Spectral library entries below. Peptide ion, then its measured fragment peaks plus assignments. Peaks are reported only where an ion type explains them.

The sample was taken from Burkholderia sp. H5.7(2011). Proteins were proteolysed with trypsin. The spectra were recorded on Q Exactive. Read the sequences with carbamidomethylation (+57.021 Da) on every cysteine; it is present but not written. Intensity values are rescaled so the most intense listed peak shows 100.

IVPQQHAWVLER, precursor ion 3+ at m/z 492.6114
102.055 5 Imm-E
110.072 16 Imm-H
159.092 10 Imm-W
175.120 28 y1+
185.165 100 a2+
197.129 6 internal VP
198.124 9 internal PQ-CO
213.160 28 b2+
226.119 37 internal PQ
257.124 5 internal QQ
304.162 5 y2+
354.177 19 internal PQQ
417.246 24 y3+
421.892 19 y10+++
455.752 8 y7++
510.771 11 y8-H2O++
516.314 29 y4+
562.272 11 internal PQQHA
574.803 16 y9-H2O++
575.298 20 y9-NH3++
583.802 6 y9++
623.819 5 y10-NH3++
632.334 64 y10++
702.395 36 y5+
773.432 37 y6+
910.491 36 y7+
1038.551 29 y8+
ID confidence: 99%